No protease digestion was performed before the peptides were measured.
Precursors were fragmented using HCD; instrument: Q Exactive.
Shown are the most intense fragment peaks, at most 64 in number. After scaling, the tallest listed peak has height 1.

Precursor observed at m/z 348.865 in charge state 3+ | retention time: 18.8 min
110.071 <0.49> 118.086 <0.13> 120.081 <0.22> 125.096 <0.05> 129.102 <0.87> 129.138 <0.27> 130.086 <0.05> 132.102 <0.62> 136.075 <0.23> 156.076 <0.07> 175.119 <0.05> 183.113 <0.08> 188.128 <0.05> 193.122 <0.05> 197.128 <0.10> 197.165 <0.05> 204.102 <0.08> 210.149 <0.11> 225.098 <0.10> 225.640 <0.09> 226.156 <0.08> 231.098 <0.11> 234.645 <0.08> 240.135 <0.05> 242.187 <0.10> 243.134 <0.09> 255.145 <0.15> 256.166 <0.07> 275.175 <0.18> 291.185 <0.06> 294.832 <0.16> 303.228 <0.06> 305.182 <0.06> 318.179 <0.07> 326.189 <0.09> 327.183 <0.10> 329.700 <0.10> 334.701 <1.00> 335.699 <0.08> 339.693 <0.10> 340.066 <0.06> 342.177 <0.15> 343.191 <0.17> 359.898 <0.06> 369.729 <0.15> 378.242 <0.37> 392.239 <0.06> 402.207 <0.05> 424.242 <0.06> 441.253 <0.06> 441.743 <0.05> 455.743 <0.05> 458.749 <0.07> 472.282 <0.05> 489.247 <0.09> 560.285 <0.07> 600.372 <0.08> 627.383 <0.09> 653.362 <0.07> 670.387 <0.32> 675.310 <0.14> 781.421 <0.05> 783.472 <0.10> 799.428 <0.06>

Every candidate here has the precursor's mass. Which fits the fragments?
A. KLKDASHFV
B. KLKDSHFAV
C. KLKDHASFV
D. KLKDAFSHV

Result: D, KLKDAFSHV. The number of matched b and y ions is 7 for A, 6 for B, 6 for C and 9 for D.

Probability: 99%
Peaks accounted for:
110.071,imm. H
120.081,imm. F
343.191,precursor-NH3+++
255.145,y2+
342.177,y3+
675.310,y6+
118.086,y1+
242.187,b2+
489.247,y4+
234.645,b4-NH3++
560.285,y5+
458.749,y8++
402.207,y7++
455.743,b8-NH3++